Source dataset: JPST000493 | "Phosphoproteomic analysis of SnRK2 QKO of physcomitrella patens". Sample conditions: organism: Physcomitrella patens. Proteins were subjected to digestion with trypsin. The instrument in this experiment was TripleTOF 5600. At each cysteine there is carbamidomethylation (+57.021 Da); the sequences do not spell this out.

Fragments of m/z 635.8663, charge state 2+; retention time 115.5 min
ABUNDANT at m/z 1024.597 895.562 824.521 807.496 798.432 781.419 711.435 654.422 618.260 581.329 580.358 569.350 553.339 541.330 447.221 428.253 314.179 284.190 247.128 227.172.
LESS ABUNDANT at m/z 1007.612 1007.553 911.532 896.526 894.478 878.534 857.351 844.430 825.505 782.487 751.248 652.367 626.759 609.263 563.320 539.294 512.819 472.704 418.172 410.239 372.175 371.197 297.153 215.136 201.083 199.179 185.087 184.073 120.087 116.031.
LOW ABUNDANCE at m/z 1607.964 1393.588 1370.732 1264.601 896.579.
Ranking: {"IIISNLGIAELD": "99%"}
Modified residues: none
Molecular formula: C57H99N13O19
Precursor error: +0.0 ppm
Intensity explained: 43%
Bond coverage: 8 of 11
Order not shown by the fragments: I3-S4, L11-D12
Fragment matches: 199.18 a2, 201.08 int AE, 227.17 b2, 247.13 y2, 541.33 b5, 654.42 b6, 711.44 b7, 807.50 b8-NH3, 824.52 b8, 844.43 y8, 878.53 b9-NH3, 895.56 b9, 1007.55 b10-NH3, 1024.60 b10